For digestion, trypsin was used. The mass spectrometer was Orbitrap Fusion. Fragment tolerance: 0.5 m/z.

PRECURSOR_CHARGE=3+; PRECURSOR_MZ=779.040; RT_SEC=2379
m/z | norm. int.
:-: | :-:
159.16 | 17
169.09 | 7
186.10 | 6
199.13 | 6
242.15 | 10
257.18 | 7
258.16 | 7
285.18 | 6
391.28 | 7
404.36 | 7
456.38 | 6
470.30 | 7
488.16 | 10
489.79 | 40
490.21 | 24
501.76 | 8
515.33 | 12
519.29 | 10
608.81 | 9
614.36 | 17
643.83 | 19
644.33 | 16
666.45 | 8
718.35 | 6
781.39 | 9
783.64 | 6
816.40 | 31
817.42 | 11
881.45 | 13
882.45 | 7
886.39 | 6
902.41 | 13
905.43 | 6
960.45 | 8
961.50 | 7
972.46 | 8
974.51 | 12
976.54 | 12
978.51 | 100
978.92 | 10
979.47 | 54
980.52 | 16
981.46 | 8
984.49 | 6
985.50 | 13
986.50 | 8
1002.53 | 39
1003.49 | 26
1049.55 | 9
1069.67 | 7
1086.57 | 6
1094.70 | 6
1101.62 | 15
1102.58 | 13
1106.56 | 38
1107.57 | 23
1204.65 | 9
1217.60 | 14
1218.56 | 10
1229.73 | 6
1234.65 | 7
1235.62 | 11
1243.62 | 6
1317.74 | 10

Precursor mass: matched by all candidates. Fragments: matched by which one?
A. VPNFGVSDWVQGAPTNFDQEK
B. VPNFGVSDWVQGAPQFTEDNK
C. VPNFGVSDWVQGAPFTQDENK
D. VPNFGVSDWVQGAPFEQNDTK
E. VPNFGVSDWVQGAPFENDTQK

A, peptide VPNFGVSDWVQGAPTNFDQEK.

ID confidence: 99%
Fragment ions: 159.16: Imm-W; 169.09: a2; 404.36: y3; 489.79: y8++; 515.33: b5; 519.29: y4; 608.81: y11-H2O++; 614.36: b6; 643.83: b12++; 666.45: y5; 816.40: b8; 817.42: b8 M+1; 881.45: y7; 882.45: y7 M+1; 960.45: y8-H2O; 974.51: a9; 978.51: y8; 984.49: b9-H2O; 985.50: b9-NH3; 986.50: b9-NH3 M+1; 1002.53: b9; 1003.49: b9 M+1; 1049.55: y9; 1101.62: b10; 1106.56: y10; 1107.57: y10 M+1; 1217.60: y11-NH3; 1218.56: y11-NH3 M+1; 1229.73: b11; 1234.65: y11